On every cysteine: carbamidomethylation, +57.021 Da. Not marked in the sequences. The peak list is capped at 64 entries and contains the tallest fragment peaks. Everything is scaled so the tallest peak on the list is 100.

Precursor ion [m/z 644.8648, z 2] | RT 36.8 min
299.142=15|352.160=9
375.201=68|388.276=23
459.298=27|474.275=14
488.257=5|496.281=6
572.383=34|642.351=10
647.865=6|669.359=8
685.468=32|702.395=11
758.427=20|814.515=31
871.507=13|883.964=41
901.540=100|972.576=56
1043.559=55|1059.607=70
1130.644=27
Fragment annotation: {"b4-H2O": 299.142, "y5": 459.298, "y6": 572.383, "y7": 685.468, "y8": 814.515, "y9": 901.540, "y10": 972.576, "y11": 1059.607, "y12": 1130.644}
First choice: GTASASEILAGALK
ID confidence: almost certain, 99%
Also possible: -
Modifications: none | Calculated monoisotopic mass: 1287.7034 Da | Intensity explained: 58% | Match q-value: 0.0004 | Precursor neutral mass: 1287.715 Da | Order not fixed by the main ion series: G1-T2, A10-K14

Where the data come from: Sample species: Arabidopsis thaliana. Recorded for this sample: strain: Col-0; time: 2.5 weeks growth; medium: soil, 16 hour photoperiod. The peptides come from proteins digested with trypsin. The mass spectrometer used for acquisition was Q Exactive.